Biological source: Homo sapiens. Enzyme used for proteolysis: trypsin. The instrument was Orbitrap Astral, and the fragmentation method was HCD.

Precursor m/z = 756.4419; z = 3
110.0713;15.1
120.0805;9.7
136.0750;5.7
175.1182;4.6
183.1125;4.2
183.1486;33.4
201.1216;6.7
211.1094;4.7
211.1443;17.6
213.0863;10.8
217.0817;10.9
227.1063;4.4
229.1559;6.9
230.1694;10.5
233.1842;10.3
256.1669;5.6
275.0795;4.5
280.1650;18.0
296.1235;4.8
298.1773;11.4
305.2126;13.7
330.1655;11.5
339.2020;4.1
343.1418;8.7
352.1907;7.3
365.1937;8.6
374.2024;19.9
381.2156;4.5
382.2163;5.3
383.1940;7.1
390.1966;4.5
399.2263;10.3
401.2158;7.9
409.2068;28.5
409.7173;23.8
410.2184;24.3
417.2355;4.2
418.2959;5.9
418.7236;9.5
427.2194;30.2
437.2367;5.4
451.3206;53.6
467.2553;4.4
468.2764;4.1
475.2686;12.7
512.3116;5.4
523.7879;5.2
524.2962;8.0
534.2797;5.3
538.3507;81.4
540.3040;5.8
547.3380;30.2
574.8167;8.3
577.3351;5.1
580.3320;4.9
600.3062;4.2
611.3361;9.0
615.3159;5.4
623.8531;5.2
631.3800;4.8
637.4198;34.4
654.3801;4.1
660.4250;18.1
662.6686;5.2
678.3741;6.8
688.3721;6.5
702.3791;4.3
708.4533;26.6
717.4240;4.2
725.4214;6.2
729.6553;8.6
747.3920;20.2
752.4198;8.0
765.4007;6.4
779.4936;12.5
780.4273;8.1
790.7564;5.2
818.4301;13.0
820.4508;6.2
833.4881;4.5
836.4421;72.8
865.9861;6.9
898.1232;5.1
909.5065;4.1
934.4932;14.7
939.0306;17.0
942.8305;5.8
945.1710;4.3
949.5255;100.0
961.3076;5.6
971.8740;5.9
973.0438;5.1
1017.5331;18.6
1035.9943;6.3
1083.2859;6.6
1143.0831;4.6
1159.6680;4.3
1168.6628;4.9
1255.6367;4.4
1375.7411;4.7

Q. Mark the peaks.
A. 451.3206 is y(1) +K[TMTpro] | 538.3507 is y(2) +S | 637.4198 is y(3) +V | 708.4533 is y(4) +A | 779.4936 is y(5) +A | 678.3741 is b(4) | 765.4007 is b(5) +S | 836.4421 is b(6) +A | 949.5255 is b(7) +L | 1159.6680 is b(9) +PI | 1375.7411 is b(11) +SE | 747.3920 is b(5)-H2O | 818.4301 is b(6)-H2O | 256.1669 is int IAA | 280.1650 is int PIS-H2O | 298.1773 is int PIS | 330.1655 is int ISE | 427.2194 is int PISE | 540.3040 is int PISEI | 611.3361 is int PISEIA | 305.2126 is whole tag

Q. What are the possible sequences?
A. [TMTpro]-ASNTSALPISEIAAVSK[TMTpro]
Reliability: 99%
Alternatives: nothing close

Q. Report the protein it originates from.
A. Trifunctional enzyme subunit alpha, mitochondrial (HADHA, P40939), residues 473 to 489.

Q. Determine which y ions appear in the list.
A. y1, y2, y3, y4 and y5.

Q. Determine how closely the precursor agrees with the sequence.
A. Expected m/z 756.4416; deviation +0.4 ppm.

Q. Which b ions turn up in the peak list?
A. b4, b5, b6, b7, b9 and b11.